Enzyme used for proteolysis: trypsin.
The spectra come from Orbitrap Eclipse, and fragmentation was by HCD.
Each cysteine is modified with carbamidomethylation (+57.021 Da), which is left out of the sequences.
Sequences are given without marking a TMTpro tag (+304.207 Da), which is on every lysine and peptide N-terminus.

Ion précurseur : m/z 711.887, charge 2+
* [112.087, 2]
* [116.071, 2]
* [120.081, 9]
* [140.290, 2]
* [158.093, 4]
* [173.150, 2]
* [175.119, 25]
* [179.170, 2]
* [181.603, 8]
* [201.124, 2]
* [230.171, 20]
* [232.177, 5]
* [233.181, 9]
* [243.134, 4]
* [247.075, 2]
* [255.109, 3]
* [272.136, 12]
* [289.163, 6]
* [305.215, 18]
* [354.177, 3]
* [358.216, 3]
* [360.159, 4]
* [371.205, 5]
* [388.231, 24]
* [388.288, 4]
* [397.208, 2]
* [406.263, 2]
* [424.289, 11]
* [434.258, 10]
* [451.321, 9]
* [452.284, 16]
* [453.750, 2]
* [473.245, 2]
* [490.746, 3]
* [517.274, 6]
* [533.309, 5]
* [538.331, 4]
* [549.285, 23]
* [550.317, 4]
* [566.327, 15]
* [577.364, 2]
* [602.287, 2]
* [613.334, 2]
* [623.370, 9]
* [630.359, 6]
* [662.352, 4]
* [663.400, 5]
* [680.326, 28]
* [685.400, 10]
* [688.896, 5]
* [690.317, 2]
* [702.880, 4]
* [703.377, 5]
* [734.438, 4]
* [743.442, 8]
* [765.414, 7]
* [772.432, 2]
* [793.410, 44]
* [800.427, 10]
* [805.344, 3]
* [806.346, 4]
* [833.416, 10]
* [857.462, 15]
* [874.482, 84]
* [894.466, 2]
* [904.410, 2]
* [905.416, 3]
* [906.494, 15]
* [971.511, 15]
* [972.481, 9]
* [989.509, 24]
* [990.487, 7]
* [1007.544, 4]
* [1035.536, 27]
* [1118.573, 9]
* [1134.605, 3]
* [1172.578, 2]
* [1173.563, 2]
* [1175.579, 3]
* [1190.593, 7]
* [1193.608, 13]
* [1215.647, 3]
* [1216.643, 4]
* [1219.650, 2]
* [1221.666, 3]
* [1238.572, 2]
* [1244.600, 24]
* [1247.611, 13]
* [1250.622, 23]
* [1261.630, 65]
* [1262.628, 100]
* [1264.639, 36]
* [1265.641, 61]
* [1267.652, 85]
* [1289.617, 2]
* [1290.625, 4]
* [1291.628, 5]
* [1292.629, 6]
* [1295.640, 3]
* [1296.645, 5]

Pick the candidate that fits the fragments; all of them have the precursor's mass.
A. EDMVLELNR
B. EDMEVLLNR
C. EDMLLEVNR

Which one? C, EDMLLEVNR.

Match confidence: 99%
Explained peaks: {"y1": 175.119, "y2": 289.163, "y3": 388.231, "y4": 517.274, "y5": 630.359, "y6": 743.442, "y7": 874.482, "y8": 989.509, "b1": 434.258, "b2": 549.285, "b3": 680.326, "b4": 793.410, "b5": 906.494, "b6": 1035.536, "b7": 1134.605, "y1-17": 158.093, "y2-17": 272.136, "y3-17": 371.205, "y5-17": 613.334, "y7-17": 857.462, "y8-17": 972.481, "a1": 406.263, "a4": 765.414, "a6": 1007.544, "precursor-18^2+": 702.880, "precursor-17^2+": 703.377, "internal MLL": 358.216, "internal DML": 360.159, "internal DMLL": 473.245, "R-17 immonium": 112.087, "intact tag": 305.215}